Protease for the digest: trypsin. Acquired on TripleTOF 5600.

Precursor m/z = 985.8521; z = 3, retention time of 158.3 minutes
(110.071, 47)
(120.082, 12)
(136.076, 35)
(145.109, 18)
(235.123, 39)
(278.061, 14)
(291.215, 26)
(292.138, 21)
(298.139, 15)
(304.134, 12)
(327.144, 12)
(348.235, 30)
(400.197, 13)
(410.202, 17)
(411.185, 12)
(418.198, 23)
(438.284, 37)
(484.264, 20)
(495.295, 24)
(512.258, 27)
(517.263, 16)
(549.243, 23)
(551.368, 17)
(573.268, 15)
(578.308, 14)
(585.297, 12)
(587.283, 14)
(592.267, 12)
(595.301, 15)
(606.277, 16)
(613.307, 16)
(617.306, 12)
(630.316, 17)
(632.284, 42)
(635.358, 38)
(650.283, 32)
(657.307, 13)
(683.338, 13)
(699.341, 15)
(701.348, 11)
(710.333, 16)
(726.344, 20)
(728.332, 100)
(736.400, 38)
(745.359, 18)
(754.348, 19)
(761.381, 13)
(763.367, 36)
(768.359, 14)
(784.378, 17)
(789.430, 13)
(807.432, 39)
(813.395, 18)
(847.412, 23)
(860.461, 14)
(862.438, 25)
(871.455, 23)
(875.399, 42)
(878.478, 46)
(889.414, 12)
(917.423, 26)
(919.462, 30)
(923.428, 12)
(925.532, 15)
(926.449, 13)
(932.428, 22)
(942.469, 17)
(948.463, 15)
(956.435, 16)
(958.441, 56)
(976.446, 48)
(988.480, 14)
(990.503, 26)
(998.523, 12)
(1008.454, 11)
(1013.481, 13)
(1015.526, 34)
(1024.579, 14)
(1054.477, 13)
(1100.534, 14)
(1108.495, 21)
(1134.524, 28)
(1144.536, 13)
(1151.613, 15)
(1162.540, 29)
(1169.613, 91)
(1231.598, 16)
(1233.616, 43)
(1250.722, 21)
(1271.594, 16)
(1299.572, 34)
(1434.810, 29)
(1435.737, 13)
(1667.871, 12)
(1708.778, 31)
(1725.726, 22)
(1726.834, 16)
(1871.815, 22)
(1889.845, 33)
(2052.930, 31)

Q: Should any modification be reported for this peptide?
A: Yes. Modification entry: an iTRAQ 4-plex tag on the N-terminus and an iTRAQ 4-plex tag on K25.

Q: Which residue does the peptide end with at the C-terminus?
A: K, lysine.

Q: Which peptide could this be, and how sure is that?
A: (itraq4)-DGTMTLVGAPAEPHPSPEVFNLIFK(itraq4) 99%

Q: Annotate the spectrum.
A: 110.071 -> imm(H); 120.082 -> imm(F); 145.109 -> cleaved tag; 291.215 -> y1; 298.139 -> int(PAE); 400.197 -> b3-H2O; 411.185 -> int(PSPE); 418.198 -> b3; 438.284 -> y2; 549.243 -> b4; 551.368 -> y3; 587.283 -> int(PEVFN); 632.284 -> b5-H2O; 650.283 -> b5; 745.359 -> b6-H2O; 761.381 -> b14^2; 763.367 -> b6; 862.438 -> b7; 919.462 -> b8; 990.503 -> b9; 1250.722 -> y9; 1434.810 -> y11

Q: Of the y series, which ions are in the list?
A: y1, y2, y3, y9 and y11.

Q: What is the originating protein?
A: NAD(P)-dependent alcohol dehydrogenase (DN052_02750, A0A2W1K7R5), residues 262 to 286 (shared; other genes: 1).

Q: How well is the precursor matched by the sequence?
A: Calculated m/z 985.8558 implies an error of -3.7 ppm.